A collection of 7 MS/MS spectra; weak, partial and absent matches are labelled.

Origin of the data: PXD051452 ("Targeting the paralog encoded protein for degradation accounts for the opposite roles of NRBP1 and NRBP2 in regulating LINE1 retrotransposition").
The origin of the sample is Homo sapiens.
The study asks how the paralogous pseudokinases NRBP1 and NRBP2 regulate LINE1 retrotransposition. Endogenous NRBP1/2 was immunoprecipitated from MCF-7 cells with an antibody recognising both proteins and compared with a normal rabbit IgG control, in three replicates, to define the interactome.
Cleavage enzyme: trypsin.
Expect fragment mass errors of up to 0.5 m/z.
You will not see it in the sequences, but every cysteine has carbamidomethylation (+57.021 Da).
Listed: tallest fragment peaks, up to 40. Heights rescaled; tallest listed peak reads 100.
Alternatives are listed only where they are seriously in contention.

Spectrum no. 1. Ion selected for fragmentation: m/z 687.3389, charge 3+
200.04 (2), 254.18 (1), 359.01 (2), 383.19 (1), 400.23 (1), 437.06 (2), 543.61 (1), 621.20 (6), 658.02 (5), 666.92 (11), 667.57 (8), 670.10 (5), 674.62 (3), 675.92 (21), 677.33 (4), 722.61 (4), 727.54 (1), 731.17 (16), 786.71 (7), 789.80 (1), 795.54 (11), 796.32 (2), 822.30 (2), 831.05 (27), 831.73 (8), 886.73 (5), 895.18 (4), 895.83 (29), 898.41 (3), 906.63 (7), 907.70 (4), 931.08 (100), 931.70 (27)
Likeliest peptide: AQAEAQQ[Deamidated]PTFDALRDELR
Probability: 45%
Competing matches: AQAEAQ[Deamidated]QPTFDALRDELR [40%]
These differ only in where the modification sits.
Fragment annotation under the best match: 666.92 is y(11)^2, 731.17 is y(12)^2 +Q[Deamidated], 795.54 is y(13)^2 +Q, 831.05 is y(14)^2 +A, 895.83 is y(15)^2 +E, 931.08 is y(16)^2 +A

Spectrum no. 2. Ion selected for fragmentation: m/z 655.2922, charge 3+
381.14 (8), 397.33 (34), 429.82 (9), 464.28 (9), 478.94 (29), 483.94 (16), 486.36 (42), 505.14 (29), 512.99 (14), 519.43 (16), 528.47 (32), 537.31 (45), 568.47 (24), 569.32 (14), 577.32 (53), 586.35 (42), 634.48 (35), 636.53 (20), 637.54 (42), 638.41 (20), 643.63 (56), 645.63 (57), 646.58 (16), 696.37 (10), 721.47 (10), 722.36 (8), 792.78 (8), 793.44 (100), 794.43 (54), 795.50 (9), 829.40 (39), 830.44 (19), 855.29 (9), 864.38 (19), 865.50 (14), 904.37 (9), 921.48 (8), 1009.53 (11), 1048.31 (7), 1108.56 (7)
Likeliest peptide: M[Oxidation]GSKS[Phospho]PGNTSQPPAFFSK
Probability: 60%
Competing matches: M[Oxidation]GS[Phospho]KSPGNTSQPPAFFSK [20%]; MGS[Phospho]KSP[Oxidation]GNTSQPPAFFSK [15%]
These differ only in where the modification sits.
Fragment annotation under the best match: 381.14 is y(3) +FSK, 528.47 is y(4) +F, 696.37 is y(6) +PA, 793.44 is y(7) +P, 397.33 is y(7)^2, 921.48 is y(8) +Q, 505.14 is y(9)^2 +S, 855.29 is b(8), 478.94 is b(9)^2 +T, 792.78 is b(15)^2, 904.37 is y(8)-17, 429.82 is b(9)-98^2, 537.31 is b(11)-98^2, 577.32 is b(11)-18^2, 586.35 is b(11)^2 or b(6)-98, 634.48 is b(13)-98^2 or b(12)^2, 794.43 is y(7) isotope

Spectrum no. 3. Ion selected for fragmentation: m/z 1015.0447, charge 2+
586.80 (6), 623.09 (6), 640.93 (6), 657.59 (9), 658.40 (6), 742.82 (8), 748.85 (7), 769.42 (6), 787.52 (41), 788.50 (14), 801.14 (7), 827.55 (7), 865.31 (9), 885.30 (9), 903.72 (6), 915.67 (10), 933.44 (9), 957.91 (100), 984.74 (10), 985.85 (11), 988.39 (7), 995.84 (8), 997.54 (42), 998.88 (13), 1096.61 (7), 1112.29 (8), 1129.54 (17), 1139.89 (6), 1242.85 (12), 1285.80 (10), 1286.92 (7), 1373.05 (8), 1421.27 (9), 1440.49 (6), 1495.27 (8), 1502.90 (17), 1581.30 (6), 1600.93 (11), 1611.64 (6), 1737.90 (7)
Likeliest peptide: DGQKVESGVLTKPVE[Methyl]AETK
Probability: 45%
Competing matches: DGQKVESGVLTKPVEAE[Methyl]TK [40%]
These differ only in where the modification sits.
Fragment annotation under the best match: 787.52 is y(7), 915.67 is y(8) +K, 1129.54 is y(10) +LT, 1285.80 is y(12) +GV, 1373.05 is y(13) +S, 1600.93 is y(15) +VE, 801.14 is y(15)^2, 865.31 is y(16)^2 +K, 957.91 is y(18)^2 +GQ, 657.59 is b(6), 1242.85 is b(12), 769.42 is y(7)-18, 1096.61 is b(11)-18, 788.50 is y(7) isotope, 1286.92 is y(12) isotope

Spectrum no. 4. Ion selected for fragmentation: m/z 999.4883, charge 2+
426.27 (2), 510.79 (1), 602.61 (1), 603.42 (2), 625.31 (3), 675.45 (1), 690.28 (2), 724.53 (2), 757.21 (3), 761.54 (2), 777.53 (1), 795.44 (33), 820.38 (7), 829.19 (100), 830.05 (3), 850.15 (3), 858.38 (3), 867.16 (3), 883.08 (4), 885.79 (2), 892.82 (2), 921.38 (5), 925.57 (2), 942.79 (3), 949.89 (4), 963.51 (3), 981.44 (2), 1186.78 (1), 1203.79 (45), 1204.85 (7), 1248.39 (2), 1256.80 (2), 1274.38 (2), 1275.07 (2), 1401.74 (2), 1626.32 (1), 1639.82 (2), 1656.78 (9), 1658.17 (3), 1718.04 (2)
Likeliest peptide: [Acetyl]-DAIPENLPPLTADFAEDK
Probability: 40%
Fragment annotation: 724.53 is y(6), 1656.78 is y(15), 829.19 is y(15)^2, 885.79 is y(16)^2 +I, 921.38 is y(17)^2 +A, 892.82 is b(8), 1256.80 is b(12)-18, 795.44 is y(7) or b(7), 1203.79 is y(11) or b(11)

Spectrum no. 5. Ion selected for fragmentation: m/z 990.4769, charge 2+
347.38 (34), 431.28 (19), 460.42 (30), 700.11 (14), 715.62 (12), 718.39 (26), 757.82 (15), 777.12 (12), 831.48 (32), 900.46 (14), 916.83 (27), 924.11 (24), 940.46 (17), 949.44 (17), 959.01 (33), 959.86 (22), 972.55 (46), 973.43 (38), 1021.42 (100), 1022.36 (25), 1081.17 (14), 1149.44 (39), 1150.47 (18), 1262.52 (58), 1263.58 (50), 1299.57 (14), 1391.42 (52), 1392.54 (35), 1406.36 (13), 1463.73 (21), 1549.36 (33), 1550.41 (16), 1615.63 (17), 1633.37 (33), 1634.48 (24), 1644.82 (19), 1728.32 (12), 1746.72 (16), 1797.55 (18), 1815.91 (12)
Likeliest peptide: [Acetyl]-M[Oxidation]QLSAELQSDTEEILSK
Probability: 70%
Fragment annotation: 347.38 is y(3) +LSK, 460.42 is y(4) +I, 1021.42 is y(9), 1149.44 is y(10) +Q, 1549.36 is y(14), 431.28 is b(3) +[Acetyl]-M[Oxidation]QL, 831.48 is b(7), 1633.37 is b(14), 1746.72 is b(15) +L, 1644.82 is y(15)-18, 700.11 is b(6)-18, 1615.63 is b(14)-18, 1815.91 is b(16)-18, 718.39 is y(6) or b(6), 1262.52 is y(11) or b(11), 1391.42 is b(12) or y(12), 1022.36 is y(9) isotope, 1150.47 is y(10) isotope, 1550.41 is y(14) isotope, 1634.48 is b(14) isotope

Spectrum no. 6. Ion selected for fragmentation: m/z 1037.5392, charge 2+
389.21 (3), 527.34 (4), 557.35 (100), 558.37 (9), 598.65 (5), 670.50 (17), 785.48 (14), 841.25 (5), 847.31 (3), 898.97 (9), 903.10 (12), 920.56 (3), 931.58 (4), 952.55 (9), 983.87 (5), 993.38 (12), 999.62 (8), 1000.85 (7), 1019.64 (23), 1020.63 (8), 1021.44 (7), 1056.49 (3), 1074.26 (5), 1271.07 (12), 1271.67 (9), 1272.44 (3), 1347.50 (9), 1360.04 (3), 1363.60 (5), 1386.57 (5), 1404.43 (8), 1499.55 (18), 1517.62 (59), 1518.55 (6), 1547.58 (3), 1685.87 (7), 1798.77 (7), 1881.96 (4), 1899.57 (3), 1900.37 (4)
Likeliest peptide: [Acetyl]-EELLAEFGSGTLDLPALTR
Probability: 90%
Fragment annotation: 389.21 is y(3) +LTR, 557.35 is y(5) +PA, 670.50 is y(6) +L, 785.48 is y(7) +D, 999.62 is y(9) +TL, 1056.49 is y(10) +G, 1347.50 is y(13) +FGS, 527.34 is b(4), 931.58 is b(8), 1404.43 is b(13), 1517.62 is b(14) +L, 1685.87 is b(16) +PA, 1798.77 is b(17) +L, 1271.67 is b(12)-18, 1386.57 is b(13)-18, 1499.55 is b(14)-18, 1881.96 is b(18)-18, 558.37 is y(5) isotope, 1518.55 is b(14) isotope

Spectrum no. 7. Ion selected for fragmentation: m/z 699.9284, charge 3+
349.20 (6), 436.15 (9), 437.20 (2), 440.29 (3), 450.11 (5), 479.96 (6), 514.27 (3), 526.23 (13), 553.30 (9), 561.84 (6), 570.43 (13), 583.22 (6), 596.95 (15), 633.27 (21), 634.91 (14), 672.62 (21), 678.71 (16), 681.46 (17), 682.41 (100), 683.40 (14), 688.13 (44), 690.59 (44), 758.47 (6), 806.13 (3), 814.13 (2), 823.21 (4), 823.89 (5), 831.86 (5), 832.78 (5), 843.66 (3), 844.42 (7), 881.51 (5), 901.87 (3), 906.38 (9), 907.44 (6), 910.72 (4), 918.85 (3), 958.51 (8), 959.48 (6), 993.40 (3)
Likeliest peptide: GGHM[Oxidation]DDGGYSM[Dioxidation]NFNMSSSR
Probability: 25%
Competing matches: GGHMDDGGYSM[Dioxidation]NFNM[Oxidation]SSSR [5%]; GGHM[Dioxidation]DDGGYSMNFNM[Oxidation]SSSR [5%]
These differ only in where the modification sits.
Fragment annotation under the best match: 349.20 is y(3) +SSR, 436.15 is y(4) +S, 681.46 is y(6) +NM, 553.30 is y(9)^2 +M[Dioxidation]NF, 596.95 is y(10)^2 +S, 678.71 is y(11)^2 +Y, 514.27 is b(5), 906.38 is b(9), 993.40 is b(10) +S, 831.86 is b(15)^2, 918.85 is b(17)^2 +SS, 437.20 is y(4) isotope, 907.44 is b(9) isotope